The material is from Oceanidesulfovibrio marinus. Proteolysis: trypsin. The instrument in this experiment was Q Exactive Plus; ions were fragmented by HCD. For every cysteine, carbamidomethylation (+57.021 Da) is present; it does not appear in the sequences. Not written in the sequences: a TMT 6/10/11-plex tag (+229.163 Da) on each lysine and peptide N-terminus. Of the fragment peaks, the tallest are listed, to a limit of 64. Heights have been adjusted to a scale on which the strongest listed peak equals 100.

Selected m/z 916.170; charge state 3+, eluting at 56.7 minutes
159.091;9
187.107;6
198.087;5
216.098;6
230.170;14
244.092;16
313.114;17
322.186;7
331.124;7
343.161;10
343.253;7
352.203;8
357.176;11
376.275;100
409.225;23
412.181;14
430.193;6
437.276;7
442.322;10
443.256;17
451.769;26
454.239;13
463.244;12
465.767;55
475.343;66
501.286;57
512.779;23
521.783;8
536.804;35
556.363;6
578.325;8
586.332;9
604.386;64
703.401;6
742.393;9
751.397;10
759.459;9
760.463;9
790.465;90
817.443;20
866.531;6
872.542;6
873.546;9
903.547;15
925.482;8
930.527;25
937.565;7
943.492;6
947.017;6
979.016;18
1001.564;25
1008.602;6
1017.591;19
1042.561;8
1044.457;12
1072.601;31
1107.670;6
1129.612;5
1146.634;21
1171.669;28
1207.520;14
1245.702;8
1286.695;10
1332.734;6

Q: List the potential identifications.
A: IVNM(ox)NIAAVDQSVENLWEVK
Posterior probability: 99%
Other candidates: none

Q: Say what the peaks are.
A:
ion	m/z
W immonium	159.091
int(SV)	187.107
int(QS-H2O)	198.087
int(QS)	216.098
cleaved tag	230.170
int(DQ)	244.092
int(DQS-H2O)	313.114
int(DQS)	331.124
int(VDQ)	343.161
b1	343.253
int(ENL)	357.176
y1	376.275
int(VDQS)	430.193
b2	442.322
y2	475.343
b3	556.363
y3	604.386
b4	703.401
y4	790.465
b5	817.443
b6-CH4SO	866.531
y5	903.547
b6	930.527
b7-CH4SO	937.565
b7	1001.564
b8-CH4SO	1008.602
y6	1017.591
b8	1072.601
b9-CH4SO	1107.670
y7-NH3	1129.612
y7	1146.634
b9	1171.669
y8	1245.702
b10	1286.695
y9	1332.734

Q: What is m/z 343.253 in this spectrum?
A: The ion at m/z 343.253 is b1, corresponding to the first residue (I), charge 1+.